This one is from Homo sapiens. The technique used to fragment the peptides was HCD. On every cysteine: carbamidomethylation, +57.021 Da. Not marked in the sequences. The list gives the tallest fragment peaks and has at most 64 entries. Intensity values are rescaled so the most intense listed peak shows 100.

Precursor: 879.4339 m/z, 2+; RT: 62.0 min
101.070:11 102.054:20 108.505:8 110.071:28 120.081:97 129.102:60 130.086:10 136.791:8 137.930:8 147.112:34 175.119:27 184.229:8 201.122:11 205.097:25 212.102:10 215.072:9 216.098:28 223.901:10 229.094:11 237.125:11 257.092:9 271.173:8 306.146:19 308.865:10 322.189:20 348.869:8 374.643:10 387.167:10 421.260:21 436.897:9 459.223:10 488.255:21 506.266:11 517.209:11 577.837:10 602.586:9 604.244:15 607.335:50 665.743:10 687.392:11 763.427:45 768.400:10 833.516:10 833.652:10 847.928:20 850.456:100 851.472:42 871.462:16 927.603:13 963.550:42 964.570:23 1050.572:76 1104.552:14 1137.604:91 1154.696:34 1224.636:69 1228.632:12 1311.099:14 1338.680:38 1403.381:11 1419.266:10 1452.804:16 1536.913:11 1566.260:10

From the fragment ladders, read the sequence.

The 2+ precursor ion, m/z 879.4339, has neutral mass 1756.853 Da.

y ions, from the C-terminus, starting at water plus a proton (19.018):
y1 175.119: +156.101 = R
y2 322.189: +147.070 = F
y3 421.260: +99.071 = V
y4 607.335: +186.075 = W
y? 763.427: +156.092 = maybe R, or G + V; order not shown
y? 850.456: +87.029 = S
y? 963.550: +113.094 = L/I
y? 1050.572: +87.022 = S
y? 1137.604: +87.032 = S
y? 1224.636: +87.032 = S
y? 1338.680: +114.044 = N
Gap from the last y ion to MH+: 419.18 = a stretch of undetermined residues

Start at 1.007 (a proton) and follow the b series from the N-terminus:
b2 205.097: +204.090 = maybe F + G; order not shown
b3 306.146: +101.049 = T

From b 306.146, y 1338.680 and the neutral mass: 114.04 = N

So far the sequence reads [204.090]TNNSSSLS[156.092]WVFR, with masses in place of the unread parts. Leu and Ile weigh the same, so both are written L.

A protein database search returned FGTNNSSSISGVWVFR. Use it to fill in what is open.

Gap 204.090 -> FG (204.090)
Gap 156.092 -> GV (156.090)
Peptide mass: 1756.853 Da (calculated).

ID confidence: 99%
Assigned peaks:
y1+ 175.119
y2+ 322.189
y3+ 421.260
y4+ 607.335
y6+ 763.427
y7+ 850.456
y8+ 963.550
y9+ 1050.572
y10+ 1137.604
y11+ 1224.636
y12+ 1338.680
b2+ 205.097
b3+ 306.146
b5-NH3+ 517.209
internal SI 201.122
internal TN 216.098
internal NN 229.094
F immonium 120.081